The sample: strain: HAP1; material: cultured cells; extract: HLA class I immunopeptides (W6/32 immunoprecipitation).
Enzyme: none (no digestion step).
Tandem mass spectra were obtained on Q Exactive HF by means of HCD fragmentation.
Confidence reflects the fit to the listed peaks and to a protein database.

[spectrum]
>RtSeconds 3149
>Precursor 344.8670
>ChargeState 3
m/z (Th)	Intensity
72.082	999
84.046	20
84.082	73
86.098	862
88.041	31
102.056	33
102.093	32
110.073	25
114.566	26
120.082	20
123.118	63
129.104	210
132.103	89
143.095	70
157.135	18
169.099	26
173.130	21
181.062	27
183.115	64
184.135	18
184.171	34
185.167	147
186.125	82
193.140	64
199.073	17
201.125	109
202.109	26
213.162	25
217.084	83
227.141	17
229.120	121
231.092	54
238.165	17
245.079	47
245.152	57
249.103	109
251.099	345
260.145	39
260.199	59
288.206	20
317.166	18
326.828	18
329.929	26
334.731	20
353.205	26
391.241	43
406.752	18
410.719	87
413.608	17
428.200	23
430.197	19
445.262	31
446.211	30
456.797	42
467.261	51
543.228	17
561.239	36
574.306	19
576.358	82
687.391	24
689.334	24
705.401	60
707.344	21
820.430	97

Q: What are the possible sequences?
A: VLDEGKMKL
Assignment confidence: high

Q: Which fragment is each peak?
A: 132.103 (y1 +L); 260.199 (y2 +K); 391.241 (y3 +M); 576.358 (y5 +GK); 705.401 (y6 +E); 353.205 (y6^2); 820.430 (y7 +D); 410.719 (y7^2); 467.261 (y8^2 +L); 213.162 (b2 +VL); 687.391 (y6-H2O); 185.167 (a2); 186.125 (internal-GK); 201.125 (internal-LD-CO); 217.084 (internal-DE-CO); 229.120 (internal-LD); 245.079 (internal-DE); 260.145 (internal-KM); 317.166 (internal-GKM); 430.197 (internal-DEGK); 445.262 (internal-GKMK); 446.211 (internal-EGKM); 72.082 (immonium V); 84.046 (immonium E-H2O); 84.082 (immonium K-NH3); 86.098 (immonium L/I); 88.041 (immonium D); 102.056 (immonium E)